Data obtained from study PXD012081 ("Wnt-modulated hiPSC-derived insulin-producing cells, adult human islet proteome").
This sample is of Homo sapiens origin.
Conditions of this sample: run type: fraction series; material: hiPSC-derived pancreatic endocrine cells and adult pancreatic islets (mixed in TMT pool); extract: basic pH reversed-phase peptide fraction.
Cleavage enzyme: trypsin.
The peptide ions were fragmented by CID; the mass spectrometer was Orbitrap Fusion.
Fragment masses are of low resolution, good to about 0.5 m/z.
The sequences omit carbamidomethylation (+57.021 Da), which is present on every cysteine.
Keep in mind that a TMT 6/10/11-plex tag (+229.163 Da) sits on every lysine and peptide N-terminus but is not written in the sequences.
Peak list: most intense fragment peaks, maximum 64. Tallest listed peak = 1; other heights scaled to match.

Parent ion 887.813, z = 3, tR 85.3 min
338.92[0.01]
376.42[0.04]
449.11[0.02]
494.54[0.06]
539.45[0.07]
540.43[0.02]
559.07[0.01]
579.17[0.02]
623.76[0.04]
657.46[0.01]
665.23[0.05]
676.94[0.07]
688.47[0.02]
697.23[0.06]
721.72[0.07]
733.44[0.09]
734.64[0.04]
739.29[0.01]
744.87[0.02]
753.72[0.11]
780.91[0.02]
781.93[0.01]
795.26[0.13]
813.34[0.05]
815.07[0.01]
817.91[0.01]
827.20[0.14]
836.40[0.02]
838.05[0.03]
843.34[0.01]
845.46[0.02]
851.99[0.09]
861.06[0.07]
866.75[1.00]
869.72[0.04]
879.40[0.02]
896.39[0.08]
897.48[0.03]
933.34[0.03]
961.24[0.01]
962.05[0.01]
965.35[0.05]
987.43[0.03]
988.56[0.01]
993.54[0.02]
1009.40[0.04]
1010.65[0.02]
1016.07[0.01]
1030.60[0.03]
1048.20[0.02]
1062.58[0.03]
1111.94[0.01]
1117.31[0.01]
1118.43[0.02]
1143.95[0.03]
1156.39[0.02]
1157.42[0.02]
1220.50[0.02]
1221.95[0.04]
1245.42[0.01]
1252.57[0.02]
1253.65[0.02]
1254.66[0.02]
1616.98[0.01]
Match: TKPSDEEM[+15.9949]LFIYGHYK (almost certain, 99%)
Explained intensity: 27% | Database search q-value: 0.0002 | Species: Homo sapiens
Peak labels:
338.92[0.01] unassigned
376.42[0.04] y1
449.11[0.02] unassigned
494.54[0.06] b5^2
539.45[0.07] y2
540.43[0.02] y2 isotope
559.07[0.01] unassigned
579.17[0.02] unassigned
623.76[0.04] unassigned
657.46[0.01] unassigned
665.23[0.05] unassigned
676.94[0.07] unassigned
688.47[0.02] unassigned
697.23[0.06] b8^2
721.72[0.07] unassigned
733.44[0.09] y4
734.64[0.04] y4 isotope
739.29[0.01] unassigned
744.87[0.02] unassigned
753.72[0.11] b9^2
780.91[0.02] unassigned
781.93[0.01] unassigned
795.26[0.13] unassigned
813.34[0.05] unassigned
815.07[0.01] unassigned
817.91[0.01] unassigned
827.20[0.14] b10^2
836.40[0.02] unassigned
838.05[0.03] y11^2
843.34[0.01] unassigned
845.46[0.02] unassigned
851.99[0.09] unassigned
861.06[0.07] unassigned
866.75[1.00] unassigned
869.72[0.04] unassigned
879.40[0.02] unassigned
896.39[0.08] y5
897.48[0.03] y5 isotope
933.34[0.03] unassigned
961.24[0.01] unassigned
962.05[0.01] unassigned
965.35[0.05] b12^2
987.43[0.03] unassigned
988.56[0.01] unassigned
993.54[0.02] unassigned
1009.40[0.04] y6
1010.65[0.02] unassigned
1016.07[0.01] unassigned
1030.60[0.03] unassigned
1048.20[0.02] unassigned
1062.58[0.03] unassigned
1111.94[0.01] unassigned
1117.31[0.01] unassigned
1118.43[0.02] unassigned
1143.95[0.03] b15^2
1156.39[0.02] unassigned
1157.42[0.02] unassigned
1220.50[0.02] unassigned
1221.95[0.04] unassigned
1245.42[0.01] unassigned
1252.57[0.02] unassigned
1253.65[0.02] unassigned
1254.66[0.02] unassigned
1616.98[0.01] unassigned